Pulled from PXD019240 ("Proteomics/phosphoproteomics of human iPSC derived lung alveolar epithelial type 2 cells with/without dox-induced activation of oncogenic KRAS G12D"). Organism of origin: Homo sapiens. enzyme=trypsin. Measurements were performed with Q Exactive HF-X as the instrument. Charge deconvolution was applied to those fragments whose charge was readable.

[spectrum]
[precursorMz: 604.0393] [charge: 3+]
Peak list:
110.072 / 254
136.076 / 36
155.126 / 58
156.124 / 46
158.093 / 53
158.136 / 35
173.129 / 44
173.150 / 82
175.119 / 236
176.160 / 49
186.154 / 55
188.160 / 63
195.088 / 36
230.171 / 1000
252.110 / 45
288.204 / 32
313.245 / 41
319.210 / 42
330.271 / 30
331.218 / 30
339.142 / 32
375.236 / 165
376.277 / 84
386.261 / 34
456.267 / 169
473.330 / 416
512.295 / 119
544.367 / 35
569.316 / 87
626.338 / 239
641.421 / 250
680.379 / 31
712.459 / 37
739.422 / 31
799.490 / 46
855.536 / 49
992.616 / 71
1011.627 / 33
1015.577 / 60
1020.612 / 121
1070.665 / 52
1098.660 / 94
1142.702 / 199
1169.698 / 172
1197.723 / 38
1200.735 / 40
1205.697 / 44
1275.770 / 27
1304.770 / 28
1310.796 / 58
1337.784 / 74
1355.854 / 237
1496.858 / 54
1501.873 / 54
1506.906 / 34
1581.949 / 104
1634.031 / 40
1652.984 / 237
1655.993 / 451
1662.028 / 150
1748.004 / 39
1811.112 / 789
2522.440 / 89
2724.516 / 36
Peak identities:
y1	376.277
y2	473.330
y3	544.367
y4	641.421
y5	712.459
y6	799.490
b2	456.267
b5	1011.627
b6	1098.660
b7	1169.698
b9	1337.784
a6	1070.665
intact tag	230.171
Peptide: [TMT6plex]-PEPTK[TMT6plex]SAPAPK[TMT6plex]
ID confidence: firm, 99%
Modified residues: a TMT 6/10/11-plex tag on the N-terminus, a TMT 6/10/11-plex tag on K5 and a TMT 6/10/11-plex tag on K11
Elemental formula: C74[13C]12H143N16[15N]3O22
Theoretical neutral mass: 1809.0969 Da
Cleavages seen: 7 of 10
Measured neutral mass: 1809.096 Da